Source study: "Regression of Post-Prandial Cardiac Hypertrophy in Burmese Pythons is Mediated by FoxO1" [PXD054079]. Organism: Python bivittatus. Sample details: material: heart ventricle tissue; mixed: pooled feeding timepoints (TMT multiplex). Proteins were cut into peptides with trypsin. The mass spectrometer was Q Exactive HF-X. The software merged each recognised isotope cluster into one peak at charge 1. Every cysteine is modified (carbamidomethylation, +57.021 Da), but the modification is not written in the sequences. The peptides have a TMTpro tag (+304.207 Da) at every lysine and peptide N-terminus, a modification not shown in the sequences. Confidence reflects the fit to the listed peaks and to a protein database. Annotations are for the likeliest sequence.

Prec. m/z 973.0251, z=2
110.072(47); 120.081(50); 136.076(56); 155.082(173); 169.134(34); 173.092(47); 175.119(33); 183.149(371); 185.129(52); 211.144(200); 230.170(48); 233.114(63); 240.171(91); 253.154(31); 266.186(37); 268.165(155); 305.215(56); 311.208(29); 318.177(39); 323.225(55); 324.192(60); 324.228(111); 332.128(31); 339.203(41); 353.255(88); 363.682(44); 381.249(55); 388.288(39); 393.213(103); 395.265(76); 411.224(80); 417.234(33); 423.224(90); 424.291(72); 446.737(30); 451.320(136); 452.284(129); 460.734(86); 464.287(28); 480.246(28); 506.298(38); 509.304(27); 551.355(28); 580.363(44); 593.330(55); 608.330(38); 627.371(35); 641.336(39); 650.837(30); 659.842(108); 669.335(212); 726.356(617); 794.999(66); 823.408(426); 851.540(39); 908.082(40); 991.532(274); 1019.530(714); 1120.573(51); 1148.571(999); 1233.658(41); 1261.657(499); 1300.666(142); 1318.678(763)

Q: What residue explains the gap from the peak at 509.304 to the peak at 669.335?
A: The separation is 160.031, consistent with cysteine (C) with carbamidomethylation at residue mass 160.031.

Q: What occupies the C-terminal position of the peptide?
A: D (aspartate).

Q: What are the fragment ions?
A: 1148.571: b8, 1318.678: b10, 1019.530: b7, 726.356: b4, 1261.657: b9, 823.408: b5, 183.149: internal PL-28, 991.532: a7, 669.335: b3, 211.144: internal PL, 155.082: internal GP, 268.165: internal LGP, 1300.666: b10-18, 452.284: b1, 324.228: internal PLL, 423.224: internal PPVE, 395.265: internal PLLA, 424.291: a1, 233.114: y2, 305.215: tag ion, 381.249: internal LGPL, 593.330: internal PPVELG, 185.129: internal LA, 1120.573: a8, 120.081: immonium F, 1233.658: a9, 641.336: a3, 627.371: y6, 417.234: y4, 509.304: b2

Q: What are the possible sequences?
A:
#1 FGCGPPVELGPLLAVD [very strong, 99%]

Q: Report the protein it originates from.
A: Titin (TTN, A0A9F5I8Y1), residues 14571 to 14586.